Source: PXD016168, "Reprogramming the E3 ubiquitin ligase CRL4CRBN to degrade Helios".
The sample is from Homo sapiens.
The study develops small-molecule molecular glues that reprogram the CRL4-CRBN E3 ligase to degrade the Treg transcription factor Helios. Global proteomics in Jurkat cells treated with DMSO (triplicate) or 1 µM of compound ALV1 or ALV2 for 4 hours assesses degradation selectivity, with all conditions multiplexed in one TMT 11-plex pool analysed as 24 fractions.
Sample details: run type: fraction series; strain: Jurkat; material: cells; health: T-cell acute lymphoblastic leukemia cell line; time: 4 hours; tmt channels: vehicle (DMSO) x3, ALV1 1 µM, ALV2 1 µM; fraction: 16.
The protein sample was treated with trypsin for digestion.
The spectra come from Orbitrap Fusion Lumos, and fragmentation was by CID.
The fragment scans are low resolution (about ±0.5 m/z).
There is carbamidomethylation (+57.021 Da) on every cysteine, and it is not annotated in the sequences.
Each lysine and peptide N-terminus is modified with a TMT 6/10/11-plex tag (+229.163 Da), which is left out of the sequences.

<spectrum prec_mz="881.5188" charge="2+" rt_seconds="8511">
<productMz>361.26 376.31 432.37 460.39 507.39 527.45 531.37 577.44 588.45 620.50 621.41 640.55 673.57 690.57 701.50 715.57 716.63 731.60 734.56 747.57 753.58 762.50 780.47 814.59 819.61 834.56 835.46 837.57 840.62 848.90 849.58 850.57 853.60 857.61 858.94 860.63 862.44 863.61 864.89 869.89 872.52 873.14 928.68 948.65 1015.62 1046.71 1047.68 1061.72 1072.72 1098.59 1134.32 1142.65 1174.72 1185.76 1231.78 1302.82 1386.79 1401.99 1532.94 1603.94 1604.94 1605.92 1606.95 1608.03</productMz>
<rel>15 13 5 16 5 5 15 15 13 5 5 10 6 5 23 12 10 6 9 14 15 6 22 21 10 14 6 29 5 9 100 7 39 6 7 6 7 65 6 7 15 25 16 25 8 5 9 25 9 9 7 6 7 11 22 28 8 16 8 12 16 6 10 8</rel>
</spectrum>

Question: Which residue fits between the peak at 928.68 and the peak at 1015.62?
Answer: The step is 86.94; serine (S) has residue mass 87.03 and matches it.

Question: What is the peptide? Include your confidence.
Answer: MVAGLLNSGISNK (firm)

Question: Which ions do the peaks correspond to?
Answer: 376.31 [y1], 577.44 [y3], 690.57 [y4], 747.57 [y5], 834.56 [y6], 948.65 [y7], 1061.72 [y8], 1174.72 [y9], 1231.78 [y10], 1302.82 [y11], 1401.99 [y12], 361.26 [b1], 460.39 [b2], 531.37 [b3], 588.45 [b4], 701.50 [b5], 814.59 [b6], 928.68 [b7], 1015.62 [b8], 1072.72 [b9], 1185.76 [b10], 1386.79 [b12], 432.37 [a2], 872.52 [prec-H2O++], 835.46 [y6 13C]